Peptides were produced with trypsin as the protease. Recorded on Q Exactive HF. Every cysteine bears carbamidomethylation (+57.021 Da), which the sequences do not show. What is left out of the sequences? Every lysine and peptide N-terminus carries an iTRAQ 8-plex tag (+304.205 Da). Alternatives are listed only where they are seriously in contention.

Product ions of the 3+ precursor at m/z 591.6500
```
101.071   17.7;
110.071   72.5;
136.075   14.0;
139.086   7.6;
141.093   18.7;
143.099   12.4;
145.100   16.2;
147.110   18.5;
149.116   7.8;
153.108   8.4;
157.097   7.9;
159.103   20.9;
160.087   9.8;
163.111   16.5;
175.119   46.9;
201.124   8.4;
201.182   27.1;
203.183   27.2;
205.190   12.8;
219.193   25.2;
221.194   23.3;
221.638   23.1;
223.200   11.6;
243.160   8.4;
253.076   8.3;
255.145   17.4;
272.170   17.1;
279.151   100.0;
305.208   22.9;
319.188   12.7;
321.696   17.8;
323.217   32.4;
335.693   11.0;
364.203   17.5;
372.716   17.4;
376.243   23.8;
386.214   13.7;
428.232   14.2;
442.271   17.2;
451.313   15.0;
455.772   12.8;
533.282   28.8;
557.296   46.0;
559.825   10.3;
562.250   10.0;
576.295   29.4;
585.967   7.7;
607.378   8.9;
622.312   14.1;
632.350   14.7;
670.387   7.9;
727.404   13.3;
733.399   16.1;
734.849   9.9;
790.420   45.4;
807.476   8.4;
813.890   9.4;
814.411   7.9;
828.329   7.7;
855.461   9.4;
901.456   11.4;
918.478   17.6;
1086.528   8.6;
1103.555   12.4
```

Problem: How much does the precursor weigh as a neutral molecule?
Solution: 1771.928 Da, i.e. (m/z − 1.00728) × 3.

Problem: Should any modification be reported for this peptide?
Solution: None to report.

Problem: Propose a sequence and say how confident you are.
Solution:
#1 HDIGQQGTVFNPR (99%)

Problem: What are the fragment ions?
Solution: 279.151 b2++; 110.071 Imm-H; 175.119 y1; 557.296 b2; 790.420 y7; 533.282 y4; 221.638 b1++; 101.071 Imm-Q; 918.478 y8; 364.203 b4++; 255.145 y2-NH3; 442.271 b1; 272.170 y2; 733.399 y6; 632.350 y5; 428.232 b5++; 386.214 y3; 727.404 b4; 1103.555 y10; 901.456 y8-NH3; 335.693 b3++; 855.461 b5; 1086.528 y10-NH3; 201.124 int. TV; 670.387 b3; 585.967 precursor-NH3+++

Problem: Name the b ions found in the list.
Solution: b1, b2, b3, b4 and b5.

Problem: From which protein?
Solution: Putative fibrillin-2-like (C7M84_002386, A0A3R7PW33), residues 1061 to 1073.

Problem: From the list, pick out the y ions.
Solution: y1, y2, y3, y4, y5, y6, y7, y8 and y10.